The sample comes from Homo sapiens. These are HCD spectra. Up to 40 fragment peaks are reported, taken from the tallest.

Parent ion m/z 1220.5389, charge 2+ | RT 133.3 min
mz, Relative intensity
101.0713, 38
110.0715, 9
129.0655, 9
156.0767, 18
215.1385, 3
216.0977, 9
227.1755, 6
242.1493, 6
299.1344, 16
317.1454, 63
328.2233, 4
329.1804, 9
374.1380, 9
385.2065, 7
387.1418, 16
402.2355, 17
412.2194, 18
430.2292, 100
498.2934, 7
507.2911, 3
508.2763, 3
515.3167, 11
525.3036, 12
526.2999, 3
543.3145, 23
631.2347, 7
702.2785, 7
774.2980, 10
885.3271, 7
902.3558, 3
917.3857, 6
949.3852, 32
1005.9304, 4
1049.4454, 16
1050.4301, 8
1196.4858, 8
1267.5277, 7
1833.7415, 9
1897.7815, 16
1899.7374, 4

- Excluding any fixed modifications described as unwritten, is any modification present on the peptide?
  Yes, the following: oxidation on M8, carbamidomethylation on C15 and carbamidomethylation on C18.

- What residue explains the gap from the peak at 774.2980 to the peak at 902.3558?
  The observed gap, 128.0578, agrees with the residue mass of glutamine (Q), 128.0586.

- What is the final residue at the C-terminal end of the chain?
  Histidine [H].

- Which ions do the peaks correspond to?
  imm. Q: 101.0713
imm. H: 110.0715
y1: 156.0767
internal-SQ: 216.0977
internal-LI: 227.1755
internal-QL: 242.1493
b3-H2O: 299.1344
b3: 317.1454
internal-SQL: 329.1804
internal-PEM(+15.99): 374.1380
y3: 387.1418
a4: 402.2355
b4-H2O: 412.2194
b4: 430.2292
a5: 515.3167
b5-H2O: 525.3036
b5: 543.3145
internal-PEM(+15.99)QE: 631.2347
internal-PEM(+15.99)QEA: 702.2785
y6: 774.2980
y7-NH3: 885.3271
y7: 902.3558
y15-CH4SO++: 917.3857
y15++: 949.3852
y16++: 1005.9304
y8: 1049.4454
y9: 1196.4858
y10: 1267.5277
y15: 1897.7815

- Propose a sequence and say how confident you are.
  * TSQLIPEM(+15.99)QEAFFQC(+57.02)QVC(+57.02)AH, confident, 99%

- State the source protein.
  DNA replication licensing factor MCM4 (MCM4, P33991), residues 292 to 311.

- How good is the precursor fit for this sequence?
  From the calculated m/z, 1220.5401, an error of -1.0 ppm follows.

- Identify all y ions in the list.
  y1, y3, y6, y7, y8, y9, y10, y15 and y16.

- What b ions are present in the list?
  b3, b4 and b5.